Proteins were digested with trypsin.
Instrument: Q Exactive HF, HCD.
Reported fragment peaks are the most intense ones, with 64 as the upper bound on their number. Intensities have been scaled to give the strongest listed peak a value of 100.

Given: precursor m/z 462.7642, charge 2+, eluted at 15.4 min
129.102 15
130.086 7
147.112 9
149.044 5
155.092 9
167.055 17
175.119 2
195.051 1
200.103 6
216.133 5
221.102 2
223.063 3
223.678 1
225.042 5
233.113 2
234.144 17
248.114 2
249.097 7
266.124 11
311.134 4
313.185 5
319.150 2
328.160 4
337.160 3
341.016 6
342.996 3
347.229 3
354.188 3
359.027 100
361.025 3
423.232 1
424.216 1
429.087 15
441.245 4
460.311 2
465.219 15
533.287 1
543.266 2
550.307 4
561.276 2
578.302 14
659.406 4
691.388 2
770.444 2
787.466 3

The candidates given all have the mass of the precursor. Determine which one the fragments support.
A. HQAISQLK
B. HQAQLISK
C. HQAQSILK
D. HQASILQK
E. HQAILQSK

Best fit: B
Counting the matched b and y ions gives 5 for A, 12 for B, 8 for C, 5 for D and 7 for E.

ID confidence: confident, 99%
Fragment matches: 147.112 is y1 | 234.144 is y2 | 347.229 is y3 | 460.311 is y4 | 659.406 is y6 | 787.466 is y7 | 266.124 is b2 | 337.160 is b3 | 465.219 is b4 | 233.113 is b4^2 | 578.302 is b5 | 691.388 is b6 | 129.102 is y1-H2O | 130.086 is y1-NH3 | 216.133 is y2-H2O | 770.444 is y7-NH3 | 248.114 is b2-H2O | 249.097 is b2-NH3 | 319.150 is b3-H2O | 561.276 is b5-NH3 | 550.307 is a5 | 313.185 is AQL internal | 328.160 is QAQ internal | 441.245 is QAQL internal